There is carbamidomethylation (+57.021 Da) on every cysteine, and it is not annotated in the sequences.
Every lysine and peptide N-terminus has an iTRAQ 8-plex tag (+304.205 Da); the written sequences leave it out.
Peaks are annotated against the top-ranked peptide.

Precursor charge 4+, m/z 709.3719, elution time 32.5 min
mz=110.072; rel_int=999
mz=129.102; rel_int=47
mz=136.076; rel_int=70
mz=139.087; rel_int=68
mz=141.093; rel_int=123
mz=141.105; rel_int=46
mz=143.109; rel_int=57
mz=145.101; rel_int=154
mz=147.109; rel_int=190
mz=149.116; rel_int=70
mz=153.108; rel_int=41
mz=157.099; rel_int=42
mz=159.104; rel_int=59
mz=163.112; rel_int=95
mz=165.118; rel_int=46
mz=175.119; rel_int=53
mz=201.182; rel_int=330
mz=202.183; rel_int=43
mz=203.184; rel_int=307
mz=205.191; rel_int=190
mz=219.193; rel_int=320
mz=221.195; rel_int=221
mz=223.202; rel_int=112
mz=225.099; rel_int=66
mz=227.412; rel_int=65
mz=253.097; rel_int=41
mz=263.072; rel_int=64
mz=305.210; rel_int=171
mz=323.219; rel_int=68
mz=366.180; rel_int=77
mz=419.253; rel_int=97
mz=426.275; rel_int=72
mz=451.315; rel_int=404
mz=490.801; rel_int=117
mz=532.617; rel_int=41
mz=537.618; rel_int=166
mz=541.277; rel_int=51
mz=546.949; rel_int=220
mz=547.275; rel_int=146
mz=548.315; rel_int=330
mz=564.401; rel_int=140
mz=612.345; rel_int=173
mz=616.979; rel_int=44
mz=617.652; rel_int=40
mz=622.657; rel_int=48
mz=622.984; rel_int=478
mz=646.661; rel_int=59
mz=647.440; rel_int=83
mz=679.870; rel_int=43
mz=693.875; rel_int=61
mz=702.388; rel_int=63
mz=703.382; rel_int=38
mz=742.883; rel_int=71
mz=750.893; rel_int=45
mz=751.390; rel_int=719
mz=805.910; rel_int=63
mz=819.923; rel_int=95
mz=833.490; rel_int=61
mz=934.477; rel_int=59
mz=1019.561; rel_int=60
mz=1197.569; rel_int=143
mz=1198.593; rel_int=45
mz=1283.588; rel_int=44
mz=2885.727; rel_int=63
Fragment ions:
- y1+ +K, 451.315
- y2+ +L, 564.401
- b1+ +N, 419.253
- b2++ +K, 426.275
- b3++ +E, 490.801
- b4++ +D, 548.315
- b5++ +Q, 612.345
- b6++ +Y, 693.875
- b7++ +D, 751.390
- b8++ +H, 819.923
- b8+++, 546.949
- b10+++ +LD, 622.984
- b11+++ +A, 646.661
- y3-CH4SO+, 647.440
- y7-CH4SO+, 1019.561
- b7-NH3++, 742.883
- immonium H, 110.072
- immonium Y, 136.076
- cleaved tag, 305.210
First choice: NKEDQYDHLDAADM[Oxidation]LK (99%)
PTMs: oxidation on M14
Bonds covered: 12 of 15
Protein match: Heat shock 70 kDa protein 4 (HSPA4, A0A452DZT8)
Location: 718-733
Residues the ladder does not order: L9-D10, A12-M14

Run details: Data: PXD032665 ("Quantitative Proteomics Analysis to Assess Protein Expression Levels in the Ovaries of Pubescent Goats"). The biological source of the sample is Capra hircus. Conditions of this sample: strain: Anhui white goat; material: ovary; itraq mix: prepubertal and pubertal ovaries. The proteins had been digested by trypsin. The instrument in this experiment was Q Exactive HF.